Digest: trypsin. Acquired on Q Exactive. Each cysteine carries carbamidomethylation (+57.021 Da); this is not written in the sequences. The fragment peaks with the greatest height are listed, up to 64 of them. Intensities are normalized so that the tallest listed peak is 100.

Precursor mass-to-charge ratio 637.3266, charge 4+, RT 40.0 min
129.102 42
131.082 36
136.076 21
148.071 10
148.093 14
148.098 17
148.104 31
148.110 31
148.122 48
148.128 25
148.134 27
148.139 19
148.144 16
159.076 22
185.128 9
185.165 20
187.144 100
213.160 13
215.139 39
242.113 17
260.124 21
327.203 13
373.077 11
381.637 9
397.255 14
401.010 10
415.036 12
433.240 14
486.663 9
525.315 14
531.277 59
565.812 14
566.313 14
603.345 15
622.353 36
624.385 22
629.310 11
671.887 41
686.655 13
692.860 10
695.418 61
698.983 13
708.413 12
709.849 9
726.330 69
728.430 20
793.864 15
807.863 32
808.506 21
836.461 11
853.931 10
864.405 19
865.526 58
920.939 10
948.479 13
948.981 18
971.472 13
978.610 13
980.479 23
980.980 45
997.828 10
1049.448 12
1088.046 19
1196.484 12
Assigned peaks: y1-H2O at 129.102; a2 at 131.082; b2 at 159.076; b3-H2O at 242.113; b3 at 260.124; y3 at 397.255; y4 at 525.315; y5 at 624.385; y6 at 695.418; y7 at 808.506; y8 at 865.526; y17-CH4SO++ at 948.479; y17-CH4SO++ isotope at 948.981; y17-H2O++ at 971.472; y9 at 978.610; y17++ at 980.479; y17++ isotope at 980.980
Possible peptides:
  SATITIGEDKM(+15.99)EEM(+15.99)IGIAVQHLK (90%)
Monoisotopic mass: 2545.2768 Da
Precursor error: +0.2 ppm
Intensity explained: 31%
Cleavages seen: 10 of 22
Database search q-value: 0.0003